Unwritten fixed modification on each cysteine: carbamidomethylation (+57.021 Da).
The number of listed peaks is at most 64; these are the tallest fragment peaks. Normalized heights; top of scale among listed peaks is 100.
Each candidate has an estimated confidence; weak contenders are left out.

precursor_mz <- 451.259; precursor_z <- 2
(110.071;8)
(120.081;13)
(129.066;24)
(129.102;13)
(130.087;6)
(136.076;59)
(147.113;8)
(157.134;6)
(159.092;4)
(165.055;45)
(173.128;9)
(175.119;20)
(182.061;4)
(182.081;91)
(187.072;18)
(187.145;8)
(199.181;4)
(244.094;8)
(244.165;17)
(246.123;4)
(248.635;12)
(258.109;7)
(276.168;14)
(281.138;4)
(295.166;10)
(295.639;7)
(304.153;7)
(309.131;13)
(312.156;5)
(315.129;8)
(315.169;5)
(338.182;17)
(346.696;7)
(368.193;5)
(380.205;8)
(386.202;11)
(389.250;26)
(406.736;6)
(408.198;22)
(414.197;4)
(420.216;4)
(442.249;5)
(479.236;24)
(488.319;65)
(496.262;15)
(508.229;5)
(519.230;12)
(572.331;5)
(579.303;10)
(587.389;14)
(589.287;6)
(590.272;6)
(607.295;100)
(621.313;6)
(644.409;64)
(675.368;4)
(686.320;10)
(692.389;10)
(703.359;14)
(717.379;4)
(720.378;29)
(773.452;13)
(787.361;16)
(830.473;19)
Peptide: AGEGVVITR [0.99]
Modified residues: none
Explained intensity: 30%
Backbone bonds with an ion: 8 of 8
Stretches of unproven order: none
Peaks accounted for: y1 at 175.12, y2 at 276.17, y3 at 389.25, y4 at 488.32, y5 at 587.39, y6 at 644.41, y7 at 773.45, y8 at 830.47, b2 at 129.07, b3 at 258.11, b4 at 315.13, b5 at 414.20, y8-H2O^2+ at 406.74, a5 at 386.20, precursor-H2O^2+ at 442.25, internal-GEG at 244.09

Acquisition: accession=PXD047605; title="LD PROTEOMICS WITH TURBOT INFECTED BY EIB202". The material is from Scophthalmus maximus. Experimental condition: material: liver lipid droplets; time: 48 hours post-injection; treatment: PBS injection (control). Proteolytic enzyme: trypsin. MS2 spectra: HCD, acquired on Q Exactive HF.